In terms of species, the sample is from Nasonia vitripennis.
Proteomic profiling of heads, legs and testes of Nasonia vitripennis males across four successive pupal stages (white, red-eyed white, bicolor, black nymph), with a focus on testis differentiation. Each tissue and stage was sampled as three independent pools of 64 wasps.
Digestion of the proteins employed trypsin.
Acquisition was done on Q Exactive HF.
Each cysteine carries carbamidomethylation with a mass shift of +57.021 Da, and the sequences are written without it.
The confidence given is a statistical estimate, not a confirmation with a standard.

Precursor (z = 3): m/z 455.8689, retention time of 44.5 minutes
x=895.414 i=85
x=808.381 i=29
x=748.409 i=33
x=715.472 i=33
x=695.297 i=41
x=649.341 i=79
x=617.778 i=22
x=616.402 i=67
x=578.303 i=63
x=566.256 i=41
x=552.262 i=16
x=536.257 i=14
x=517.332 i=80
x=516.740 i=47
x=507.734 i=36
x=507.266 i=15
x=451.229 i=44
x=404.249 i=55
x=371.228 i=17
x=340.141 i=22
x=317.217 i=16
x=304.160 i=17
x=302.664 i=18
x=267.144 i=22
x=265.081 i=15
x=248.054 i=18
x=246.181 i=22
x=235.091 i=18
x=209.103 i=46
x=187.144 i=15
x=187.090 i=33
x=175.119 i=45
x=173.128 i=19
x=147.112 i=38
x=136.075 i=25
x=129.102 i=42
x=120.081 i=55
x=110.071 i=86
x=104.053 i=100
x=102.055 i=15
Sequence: MMAHSLEDFER 99%
Error: -0.3 ppm | Species: Nasonia vitripennis | Measured neutral mass: 1364.585 Da | Order not shown by the fragments: none
Annotation: 104.053 -> Imm-M; 110.071 -> Imm-H; 895.414 -> y7; 120.081 -> Imm-F; 516.740 -> y8^2+; 209.103 -> int AH; 175.119 -> y1; 451.229 -> y3; 695.297 -> y5; 566.256 -> y4; 507.734 -> y8-18^2+; 808.381 -> y6; 617.778 -> y10^2+; 340.141 -> int MAH; 235.091 -> a2; 304.160 -> y2; 552.262 -> y9^2+; 102.055 -> Imm-E
Apparently also in the isolation window: LAHANAAVVLSAVK (3+), giving 147.112 -> y1; 246.181 -> y2; 317.217 -> y3; 404.249 -> y4; 507.266 -> b5; 517.332 -> y5; 578.303 -> b6; 616.402 -> y6; 649.341 -> b7; 715.472 -> y7; 748.409 -> b8